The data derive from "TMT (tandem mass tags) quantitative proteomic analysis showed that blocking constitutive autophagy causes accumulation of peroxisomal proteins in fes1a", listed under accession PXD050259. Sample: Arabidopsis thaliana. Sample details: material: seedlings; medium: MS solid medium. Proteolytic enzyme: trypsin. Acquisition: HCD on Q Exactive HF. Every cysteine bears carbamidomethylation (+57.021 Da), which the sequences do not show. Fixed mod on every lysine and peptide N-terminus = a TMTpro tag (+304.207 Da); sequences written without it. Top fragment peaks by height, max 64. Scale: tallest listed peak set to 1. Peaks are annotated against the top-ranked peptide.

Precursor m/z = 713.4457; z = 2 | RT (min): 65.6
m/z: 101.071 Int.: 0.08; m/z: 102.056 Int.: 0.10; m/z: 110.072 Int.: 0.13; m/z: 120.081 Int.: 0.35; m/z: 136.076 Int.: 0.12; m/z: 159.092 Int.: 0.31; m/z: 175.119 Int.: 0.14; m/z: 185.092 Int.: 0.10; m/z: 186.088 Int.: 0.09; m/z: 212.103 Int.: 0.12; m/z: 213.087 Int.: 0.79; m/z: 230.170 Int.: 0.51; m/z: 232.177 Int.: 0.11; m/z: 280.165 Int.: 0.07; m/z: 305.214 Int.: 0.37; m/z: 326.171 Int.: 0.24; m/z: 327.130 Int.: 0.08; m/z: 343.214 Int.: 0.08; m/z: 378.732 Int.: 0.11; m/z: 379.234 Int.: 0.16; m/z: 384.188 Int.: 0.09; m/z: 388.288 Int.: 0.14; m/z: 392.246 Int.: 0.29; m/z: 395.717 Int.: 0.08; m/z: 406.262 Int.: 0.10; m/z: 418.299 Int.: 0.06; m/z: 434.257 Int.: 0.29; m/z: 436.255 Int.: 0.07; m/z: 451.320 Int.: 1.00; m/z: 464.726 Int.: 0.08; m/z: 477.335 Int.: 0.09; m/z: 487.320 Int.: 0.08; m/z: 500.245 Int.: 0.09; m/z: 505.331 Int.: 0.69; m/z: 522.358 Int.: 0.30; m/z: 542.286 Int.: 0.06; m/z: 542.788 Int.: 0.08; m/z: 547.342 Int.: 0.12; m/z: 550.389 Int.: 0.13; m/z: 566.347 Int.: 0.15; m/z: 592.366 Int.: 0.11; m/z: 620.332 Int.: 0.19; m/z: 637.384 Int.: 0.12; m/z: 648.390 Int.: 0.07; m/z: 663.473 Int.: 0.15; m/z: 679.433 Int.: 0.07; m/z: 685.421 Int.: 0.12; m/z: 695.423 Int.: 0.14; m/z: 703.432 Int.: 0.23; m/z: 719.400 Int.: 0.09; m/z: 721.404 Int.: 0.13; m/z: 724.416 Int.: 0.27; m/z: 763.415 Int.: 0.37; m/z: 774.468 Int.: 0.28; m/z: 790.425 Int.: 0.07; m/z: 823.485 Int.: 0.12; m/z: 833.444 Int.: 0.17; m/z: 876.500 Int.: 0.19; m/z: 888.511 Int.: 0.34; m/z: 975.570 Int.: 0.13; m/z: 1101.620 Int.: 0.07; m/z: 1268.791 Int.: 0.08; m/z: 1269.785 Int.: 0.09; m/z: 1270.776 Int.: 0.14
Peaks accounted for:
| m/z | ion |
|---|---|
| 102.056 | imm. E |
| 305.214 | intact tag |
| 406.262 | a1 |
| 434.257 | b1 |
| 451.320 | y1 |
| 547.342 | b2 |
| 550.389 | y2 |
| 648.390 | b3 |
| 663.473 | y3 |
| 763.415 | b4 |
| 876.500 | b5 |
| 975.570 | b6 |
Best match: ELTDLVK (confidence 0.99)
Elemental formula: C52[13C]14H114N10[15N]4O19 | Calculated mass: 1424.8736 Da | Cleavages seen: 6 of 6 | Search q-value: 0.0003 | Neutral mass: 1424.877 Da